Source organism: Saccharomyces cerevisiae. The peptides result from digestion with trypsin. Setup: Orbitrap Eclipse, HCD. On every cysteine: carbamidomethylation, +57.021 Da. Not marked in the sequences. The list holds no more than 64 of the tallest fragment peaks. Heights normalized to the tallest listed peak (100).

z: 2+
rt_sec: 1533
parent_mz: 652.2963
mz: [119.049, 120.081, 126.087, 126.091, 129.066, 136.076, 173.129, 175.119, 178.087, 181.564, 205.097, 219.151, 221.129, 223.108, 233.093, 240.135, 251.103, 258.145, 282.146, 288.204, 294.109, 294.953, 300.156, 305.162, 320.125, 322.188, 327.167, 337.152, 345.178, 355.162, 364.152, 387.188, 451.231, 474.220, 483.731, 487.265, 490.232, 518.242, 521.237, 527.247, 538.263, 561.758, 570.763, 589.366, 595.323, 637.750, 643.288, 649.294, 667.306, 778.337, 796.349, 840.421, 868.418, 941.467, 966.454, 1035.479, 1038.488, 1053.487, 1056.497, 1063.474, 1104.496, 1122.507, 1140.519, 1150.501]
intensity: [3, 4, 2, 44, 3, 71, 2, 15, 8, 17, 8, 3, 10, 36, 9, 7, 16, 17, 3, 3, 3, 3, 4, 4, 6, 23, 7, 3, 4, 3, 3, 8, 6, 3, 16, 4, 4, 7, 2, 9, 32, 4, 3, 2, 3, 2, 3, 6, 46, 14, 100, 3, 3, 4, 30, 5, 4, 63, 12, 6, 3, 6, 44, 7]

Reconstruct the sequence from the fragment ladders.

Converting the precursor at m/z 652.2963 (2+) to neutral mass gives 1302.578 Da.

y series (read from the C-terminus; start 19.018, water plus a proton):
y1 175.119: +156.101 = R
y2 322.188: +147.069 = F
y3 451.231: +129.043 = E
y4 538.263: +87.032 = S
y5 667.306: +129.043 = E
y6 796.349: +129.043 = E
y ion 966.454: +170.105 = tentatively A + V, or G + L/I, order unknown
y ion 1053.487: +87.033 = S
y ion 1140.519: +87.032 = S
How far from the last y ion to MH+? 163.07 = Y

Partial sequence: YSS{170.105}EESEFR.

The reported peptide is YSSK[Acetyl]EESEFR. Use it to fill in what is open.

The gap of 170.105 is K[Acetyl], calculated 170.106.
Its calculated mass is 1302.573 Da, and the precursor gives 1302.578.

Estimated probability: 0.99
What each peak is: 120.081 imm(F), 126.091 imm(K(ac)-17), 136.076 imm(Y), 175.119 y1, 223.108 a2, 233.093 b2-18, 240.135 int SK[Acetyl]-18, 251.103 b2, 258.145 int SK[Acetyl], 282.146 int K[Acetyl]E-18, 300.156 int K[Acetyl]E, 305.162 y2-17, 320.125 b3-18, 322.188 y2, 327.167 int SSK[Acetyl]-18, 345.178 int SSK[Acetyl], 364.152 int SEF, 387.188 int SK[Acetyl]E, 451.231 y3, 474.220 int SSK[Acetyl]E, 483.731 y7^2, 490.232 b4-18, 518.242 y8-18^2, 521.237 y4-17, 527.247 y8^2, 538.263 y4, 561.758 y9-18^2, 570.763 y9^2, 643.288 p-18^2, 649.294 y5-18, 667.306 y5, 778.337 y6-18, 796.349 y6, 966.454 y7, 1035.479 y8-18, 1053.487 y8, 1122.507 y9-18, 1140.519 y9